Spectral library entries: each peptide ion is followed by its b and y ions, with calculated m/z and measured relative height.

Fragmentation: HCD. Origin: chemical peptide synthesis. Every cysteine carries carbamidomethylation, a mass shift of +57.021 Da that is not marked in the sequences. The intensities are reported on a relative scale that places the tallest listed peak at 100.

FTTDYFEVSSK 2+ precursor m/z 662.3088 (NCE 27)
147.113 3 y1+
234.145 5 y2+
249.123 40 b2+
321.177 17 y3+
420.245 10 y4+
430.213 2 y7++
465.198 6 b4+
538.251 5 y9++
549.288 12 y5+
588.775 4 y10++
628.261 3 b5+
696.356 28 y6+
859.420 28 y7+
904.372 1 b7+
974.447 31 y8+
1075.494 100 y9+
1176.542 20 y10+

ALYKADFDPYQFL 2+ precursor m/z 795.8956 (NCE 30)
132.102 13 y1+
185.128 12 b2+
279.170 66 y2+
348.192 5 b3+
407.229 8 y3+
462.727 12 b8++
511.253 38 b9++
547.324 11 b5+
662.351 13 b6+
667.345 13 y5+
809.419 13 b7+
924.446 100 b8+
1021.499 7 b9+
1184.562 34 b10+
1312.621 30 b11+

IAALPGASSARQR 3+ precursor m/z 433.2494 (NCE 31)
175.119 3 y1+
185.128 20 b2+
256.166 18 b3+
416.723 4 y8++
465.249 100 y9++
521.791 12 y10++
557.310 48 y11++
592.828 42 y12++
832.438 1 y8+
929.491 3 y9+

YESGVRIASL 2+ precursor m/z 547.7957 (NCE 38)
132.102 13 y1+
219.134 15 y2+
293.113 24 b2+
380.145 1 b3+
559.356 8 y5+
658.425 4 y6+
692.336 6 b6+
715.446 16 y7+
802.478 100 y8+
805.420 2 b7+
876.457 3 b8+
931.521 22 y9+
963.489 1 b9+

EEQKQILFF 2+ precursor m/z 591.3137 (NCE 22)
166.086 37 y1+
259.092 6 b2+
313.155 100 y2+
378.698 5 b6++
387.151 2 b3+
426.239 24 y3+
435.240 18 b7++
462.271 2 y7++
508.774 26 b8++
515.246 1 b4+
539.323 2 y4+
643.305 4 b5+
667.381 1 y5+
756.389 21 b6+
795.476 7 y6+
869.473 65 b7+
923.535 7 y7+
1016.541 18 b8+

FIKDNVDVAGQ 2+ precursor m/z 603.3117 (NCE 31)
147.076 83 y1+
204.098 100 y2+
261.160 7 b2+
275.135 37 y3+
374.203 4 y4+
416.714 16 b7++
466.248 9 b8++
489.230 3 y5+
504.282 8 b4+
618.325 3 b5+
717.393 17 b6+
832.420 44 b7+
931.488 25 b8+
945.464 21 y9+
1002.525 20 b9+
1058.548 4 y10+
1059.547 8 b10+

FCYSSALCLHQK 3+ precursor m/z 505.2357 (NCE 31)
147.113 17 y1+
206.619 1 y3++
263.161 2 y4++
275.171 24 y2+
308.106 68 b2+
343.176 14 y5++
399.718 20 y6++
412.230 51 y3+
435.237 13 y7++
471.170 7 b3+
478.753 36 y8++
522.269 60 y9++
525.314 36 y4+
558.202 1 b4+
603.800 74 y10++
683.816 30 y11++
685.345 100 y5+
716.271 8 b6+
798.429 52 y6+
829.355 2 b7+
869.466 29 y7+
956.498 46 y8+
1043.530 46 y9+
1206.594 2 y10+

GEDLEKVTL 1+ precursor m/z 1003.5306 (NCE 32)
187.071 10 b2+
233.150 5 y2+
302.098 79 b3+
332.218 1 y3+
415.182 32 b4+
460.313 28 y4+
544.225 47 b5+
589.356 6 y5+
672.320 11 b6+
702.440 2 y6+
771.388 100 b7+
817.467 1 y7+
872.436 19 b8+

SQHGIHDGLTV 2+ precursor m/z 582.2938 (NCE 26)
110.071 10 H immonium
118.086 7 y1+
216.098 26 b2+
219.134 64 y2+
353.157 19 b3+
388.178 9 b7++
410.178 7 b4+
416.688 39 b8++
473.230 94 b9++
474.749 68 y9++
523.262 12 b5+
523.754 100 b10++
641.325 14 y6+
660.321 15 b6+
775.348 12 b7+
811.431 35 y8+
832.370 11 b8+
945.454 57 b9+
948.490 47 y9+
1046.501 4 b10+

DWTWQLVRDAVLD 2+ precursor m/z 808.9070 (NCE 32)
134.045 4 y1+
247.129 100 y2+
302.114 94 b2+
403.161 51 b3+
600.793 37 b9++
636.312 7 b10++
688.362 46 y6+
717.299 7 b5+
787.431 38 y7+
830.383 9 b6+
900.515 55 y8+
1028.573 41 y9+
1085.553 17 b8+
1200.580 26 b9+
1214.653 36 y10+
1271.617 71 b10+
1315.700 26 y11+
1370.685 84 b11+

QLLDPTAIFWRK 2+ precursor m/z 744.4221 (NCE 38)
147.113 7 y1+
242.150 18 b2+
303.214 4 y2+
355.234 12 b3+
470.261 2 b4+
489.293 5 y3+
509.795 8 y8++
636.362 15 y4+
671.369 2 b11++
749.446 11 y5+
820.483 14 y6+
921.531 11 y7+
1018.583 100 y8+
1133.610 14 y9+
1246.694 13 y10+
1359.778 2 y11+

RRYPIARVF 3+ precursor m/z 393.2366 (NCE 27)
157.108 20 b2++
166.086 39 y1+
238.640 22 b3++
265.155 7 y2+
287.166 4 b4++
313.210 7 b2+
343.708 9 b5++
351.719 14 y6++
379.227 11 b6++
421.256 7 y3+
433.250 5 y7++
457.278 4 b7++
492.293 100 y4+
511.301 4 y8++
605.377 25 y5+
702.430 48 y6+
865.493 10 y7+

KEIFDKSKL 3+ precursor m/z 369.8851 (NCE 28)
132.102 34 y1+
238.166 16 y4++
258.145 11 b2+
260.197 20 y2+
295.679 10 y5++
347.229 57 y3+
369.213 31 y6++
371.229 36 b3+
424.729 15 b7++
425.755 28 y7++
475.324 44 y4+
488.777 11 b8++
490.277 30 y8++
518.297 10 b4+
590.351 51 y5+
633.324 16 b5+
737.419 100 y6+
761.419 5 b6+
848.451 18 b7+
850.503 3 y7+